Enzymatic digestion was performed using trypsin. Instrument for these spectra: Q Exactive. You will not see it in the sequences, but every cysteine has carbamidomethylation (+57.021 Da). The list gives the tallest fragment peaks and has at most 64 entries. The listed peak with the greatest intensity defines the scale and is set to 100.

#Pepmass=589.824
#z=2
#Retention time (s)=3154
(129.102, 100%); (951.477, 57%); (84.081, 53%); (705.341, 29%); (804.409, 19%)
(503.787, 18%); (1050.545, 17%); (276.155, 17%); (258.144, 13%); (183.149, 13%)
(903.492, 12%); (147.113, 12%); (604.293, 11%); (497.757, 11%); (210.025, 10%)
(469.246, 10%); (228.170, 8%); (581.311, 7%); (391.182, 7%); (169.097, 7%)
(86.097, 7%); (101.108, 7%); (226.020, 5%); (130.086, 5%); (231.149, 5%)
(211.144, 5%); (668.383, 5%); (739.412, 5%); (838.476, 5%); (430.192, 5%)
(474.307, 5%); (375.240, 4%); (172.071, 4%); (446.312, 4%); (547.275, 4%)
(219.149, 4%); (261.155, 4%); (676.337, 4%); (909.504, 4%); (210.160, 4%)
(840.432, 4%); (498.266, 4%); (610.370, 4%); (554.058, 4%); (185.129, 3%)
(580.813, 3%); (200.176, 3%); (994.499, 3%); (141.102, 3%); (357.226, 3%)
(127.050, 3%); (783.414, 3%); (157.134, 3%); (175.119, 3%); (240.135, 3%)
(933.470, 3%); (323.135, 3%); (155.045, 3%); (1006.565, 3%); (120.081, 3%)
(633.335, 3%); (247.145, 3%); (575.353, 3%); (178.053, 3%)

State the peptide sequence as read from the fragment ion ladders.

The precursor m/z of 589.824 at charge 2+ translates to a neutral mass of 1177.633 Da.

Take water plus a proton (19.018) as the start and read the y series from the C-terminus:
y1 147.113: +128.095 = K
y2 276.155: +129.042 = E
y3 391.182: +115.027 = D
y 547.275: +156.093 = a gap, perhaps R, or G + V
y 604.293: +57.018 = G
y 705.341: +101.048 = T
y 804.409: +99.068 = V
y 951.477: +147.068 = F
y 1050.545: +99.068 = V
Gap between the last y ion and the whole peptide (MH+): 128.10 = K

b series, read from the N-terminus, beginning at a proton (1.007):
b2 228.170: +227.163 = a gap, perhaps K + V
b3 375.240: +147.070 = F
b4 474.307: +99.067 = V
b5 575.353: +101.046 = T
b 903.492: +328.139 = a gap of unknown composition
What remains between the final b ion and the whole peptide (MH+, less water)? 257.14 = a gap, perhaps E + K, or R + T

What the steps support is KVFVTG<156.093>DEK; they leave the rest open.

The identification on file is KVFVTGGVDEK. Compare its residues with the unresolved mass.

- GV: calculated 156.090, observed 156.093
The whole peptide comes to 1177.634 Da, against 1177.633 measured.

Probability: 99%
Fragment matches:
84.08	imm K-NH3
101.11	a(1)
120.08	imm F
129.10	y(1)-H2O
130.09	y(1)-NH3
147.11	y(1)
200.18	a(2)
210.16	b(2)-H2O
211.14	b(2)-NH3
219.15	int. VF-CO
228.17	b(2)
247.15	int. VF
258.14	y(2)-H2O
276.16	y(2)
357.23	b(3)-H2O
375.24	b(3)
391.18	y(3)
446.31	a(4)
474.31	b(4)
547.28	y(5)
575.35	b(5)
580.81	precursor-H2O++
581.31	precursor-NH3++
604.29	y(6)
705.34	y(7)
804.41	y(8)
903.49	b(9)
933.47	y(9)-H2O
951.48	y(9)
1050.55	y(10)